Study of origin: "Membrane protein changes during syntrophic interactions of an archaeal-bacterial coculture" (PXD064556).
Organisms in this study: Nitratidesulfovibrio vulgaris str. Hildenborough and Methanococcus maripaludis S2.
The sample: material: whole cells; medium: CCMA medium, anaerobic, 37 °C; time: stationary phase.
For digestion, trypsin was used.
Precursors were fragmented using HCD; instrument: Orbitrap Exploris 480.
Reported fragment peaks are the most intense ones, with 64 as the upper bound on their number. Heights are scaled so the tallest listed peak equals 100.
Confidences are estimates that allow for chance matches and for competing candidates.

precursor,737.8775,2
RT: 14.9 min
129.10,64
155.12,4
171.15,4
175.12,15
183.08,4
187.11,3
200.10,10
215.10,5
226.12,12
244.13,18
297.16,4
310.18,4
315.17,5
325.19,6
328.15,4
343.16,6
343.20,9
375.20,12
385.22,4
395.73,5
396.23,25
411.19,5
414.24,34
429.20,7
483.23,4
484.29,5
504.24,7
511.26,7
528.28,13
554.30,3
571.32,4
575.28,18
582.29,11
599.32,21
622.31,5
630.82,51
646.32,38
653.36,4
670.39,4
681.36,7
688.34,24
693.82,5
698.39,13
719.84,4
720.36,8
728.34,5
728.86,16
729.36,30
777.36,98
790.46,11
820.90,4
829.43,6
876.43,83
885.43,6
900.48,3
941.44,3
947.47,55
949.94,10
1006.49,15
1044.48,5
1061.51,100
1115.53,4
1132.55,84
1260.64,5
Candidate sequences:
1) VDKANAVMAAEAER (0.99)
Chemical formula: C60H103N19O22S | Mass error: +10.8 ppm | Intensity explained: 78% | Protein: UPF0324 membrane protein DVU_0943 (DVU_0943, Q72DI6) | Order not fixed by the main ion series: A12-E13
Assignments:
mz,ion
175.12,y1
187.11,a2
215.10,b2
244.13,internal DK
315.17,internal DKA
325.19,b3-H2O
343.16,internal AAEA
343.20,b3
375.20,y3
385.22,internal KANA
396.23,b4-H2O
414.24,b4
504.24,y4
511.26,b5-NH3
528.28,b5
571.32,a6
575.28,y5
582.29,b6-NH3
599.32,b6
622.31,y12-NH3²⁺
630.82,y12²⁺
646.32,y6
670.39,a7
681.36,b7-NH3
688.34,y13²⁺
698.39,b7
729.36,precursor-NH3²⁺
777.36,y7
829.43,b8
876.43,y8
947.47,y9
1044.48,y10-NH3
1061.51,y10
1115.53,y11-NH3
1132.55,y11
1260.64,y12